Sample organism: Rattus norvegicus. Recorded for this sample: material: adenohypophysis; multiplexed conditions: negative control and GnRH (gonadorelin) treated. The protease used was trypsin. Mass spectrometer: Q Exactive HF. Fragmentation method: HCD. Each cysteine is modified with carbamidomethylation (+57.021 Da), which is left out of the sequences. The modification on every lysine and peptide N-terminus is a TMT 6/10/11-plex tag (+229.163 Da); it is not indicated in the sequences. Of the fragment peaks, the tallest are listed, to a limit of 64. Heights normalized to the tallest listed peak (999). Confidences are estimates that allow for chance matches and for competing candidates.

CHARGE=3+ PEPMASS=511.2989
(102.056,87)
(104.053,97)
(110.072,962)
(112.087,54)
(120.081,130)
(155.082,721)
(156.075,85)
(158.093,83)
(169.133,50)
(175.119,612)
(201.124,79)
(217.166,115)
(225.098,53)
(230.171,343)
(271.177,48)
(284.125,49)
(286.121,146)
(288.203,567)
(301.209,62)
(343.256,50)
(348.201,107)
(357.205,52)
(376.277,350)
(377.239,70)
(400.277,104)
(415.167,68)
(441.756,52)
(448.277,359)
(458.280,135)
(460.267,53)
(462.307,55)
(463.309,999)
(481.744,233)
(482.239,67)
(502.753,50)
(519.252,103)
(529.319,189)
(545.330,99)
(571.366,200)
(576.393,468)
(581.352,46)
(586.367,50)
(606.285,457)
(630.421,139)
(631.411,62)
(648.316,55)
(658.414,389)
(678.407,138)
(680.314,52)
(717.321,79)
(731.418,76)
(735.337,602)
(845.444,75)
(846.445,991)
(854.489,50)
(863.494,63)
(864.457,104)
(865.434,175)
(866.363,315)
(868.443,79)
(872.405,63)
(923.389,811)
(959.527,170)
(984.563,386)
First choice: DLLPGEPVLHGR
ID confidence: firm, 98%
Calculated mass: 1530.8721 Da
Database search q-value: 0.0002
Precursor neutral mass: 1530.875 Da
Order taken from the database: D1-L2, G5-E6, V8-G11
Assignments:
- 102.056: immonium E
- 110.072: immonium H
- 112.087: immonium R-NH3
- 158.093: y1-NH3
- 175.119: y1
- 230.171: cleaved tag
- 284.125: int(PGE)
- 458.280: b2
- 571.366: b3
- 581.352: y5
- 678.407: y6
- 846.445: y8-H2O
- 854.489: b6
- 864.457: y8
Likely co-fragmented peptide: FAPLHSMNDLR (3+), giving y2 288.203, b2 448.277, b3 545.330, y5 648.316, b4 658.414, y7 872.405